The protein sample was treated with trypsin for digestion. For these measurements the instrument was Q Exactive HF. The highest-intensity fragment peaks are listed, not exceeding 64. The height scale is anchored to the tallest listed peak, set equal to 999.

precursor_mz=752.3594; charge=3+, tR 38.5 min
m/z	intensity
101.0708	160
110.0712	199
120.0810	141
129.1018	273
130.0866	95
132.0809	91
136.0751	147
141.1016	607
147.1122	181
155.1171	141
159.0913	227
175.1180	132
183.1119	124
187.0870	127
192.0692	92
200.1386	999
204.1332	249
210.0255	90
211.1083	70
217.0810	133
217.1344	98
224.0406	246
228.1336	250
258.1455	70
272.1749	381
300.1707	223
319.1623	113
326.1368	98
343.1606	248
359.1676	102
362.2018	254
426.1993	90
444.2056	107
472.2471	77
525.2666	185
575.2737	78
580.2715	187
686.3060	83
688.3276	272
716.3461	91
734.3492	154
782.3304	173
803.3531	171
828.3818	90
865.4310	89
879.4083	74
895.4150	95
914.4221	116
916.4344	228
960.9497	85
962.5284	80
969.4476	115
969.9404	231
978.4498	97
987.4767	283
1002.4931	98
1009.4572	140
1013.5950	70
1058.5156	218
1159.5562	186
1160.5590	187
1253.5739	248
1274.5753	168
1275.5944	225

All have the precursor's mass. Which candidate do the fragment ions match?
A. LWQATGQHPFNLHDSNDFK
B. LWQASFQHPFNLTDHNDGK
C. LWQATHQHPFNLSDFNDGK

Option C, LWQATHQHPFNLSDFNDGK. b and y ions matched in the spectrum: 5 for A, 6 for B and 14 for C.

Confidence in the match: secure, 99%
Annotated peaks:
imm Q 101.0708
imm H 110.0712
imm F 120.0810
y1-18 129.1018
y1-17 130.0866
y1 147.1122
imm W 159.0913
y2 204.1332
a2 272.1749
b2 300.1707
y3 319.1623
y5 580.2715
y7 782.3304
y14^2+ 828.3818
b7 865.4310
y8 895.4150
y16^2+ 914.4221
y17-18^2+ 969.4476
y17-17^2+ 969.9404
y17^2+ 978.4498
b8 1002.4931
y9 1009.4572
y11 1253.5739